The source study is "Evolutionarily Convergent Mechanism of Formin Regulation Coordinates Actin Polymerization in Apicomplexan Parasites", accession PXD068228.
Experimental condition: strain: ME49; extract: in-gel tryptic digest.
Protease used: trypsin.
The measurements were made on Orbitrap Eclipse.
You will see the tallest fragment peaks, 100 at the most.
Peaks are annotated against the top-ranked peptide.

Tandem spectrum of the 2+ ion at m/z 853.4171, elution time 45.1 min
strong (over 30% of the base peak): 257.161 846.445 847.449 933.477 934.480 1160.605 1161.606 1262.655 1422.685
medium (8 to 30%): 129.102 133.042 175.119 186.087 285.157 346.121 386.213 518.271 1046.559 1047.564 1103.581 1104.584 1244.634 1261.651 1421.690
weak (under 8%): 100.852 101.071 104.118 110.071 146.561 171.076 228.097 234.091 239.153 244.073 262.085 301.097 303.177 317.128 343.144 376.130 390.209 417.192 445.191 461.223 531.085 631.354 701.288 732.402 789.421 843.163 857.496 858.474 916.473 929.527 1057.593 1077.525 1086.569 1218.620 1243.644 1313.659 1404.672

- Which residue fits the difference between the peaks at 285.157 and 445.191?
  The gap is 160.034, which matches cysteine (C) with carbamidomethylation, residue mass 160.031.

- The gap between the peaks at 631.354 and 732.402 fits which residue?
  The two peaks differ by 101.048; this matches threonine (T), residue mass 101.048.

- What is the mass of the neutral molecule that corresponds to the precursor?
  It comes to 1704.820 Da, via (m/z − 1.00728) × 2.

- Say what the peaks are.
  175.119 [y1]; 303.177 [y3]; 390.209 [y4]; 518.271 [y6]; 631.354 [y7]; 732.402 [y8]; 789.421 [y9]; 846.445 [y10]; 933.477 [y11]; 1046.559 [y12]; 1103.581 [y13]; 1160.605 [y14]; 1261.651 [y15]; 1421.690 [y16]; 186.087 [b3]; 285.157 [b4]; 445.191 [b5]; 1243.644 [y15-H2O]; 1244.634 [y15-NH3]; 101.071 [a2]; 257.161 [a4]; 417.192 [a5]; 317.128 [internal GVC(+57.02)]; 376.130 [internal C(+57.02)TGG]; 133.042 [C(cam) immonium]; 847.449 [y10 iso1]; 934.480 [y11 iso1]

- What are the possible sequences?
  - GAGVC(+57.02)TGGLSGGTLGASGAR | 99%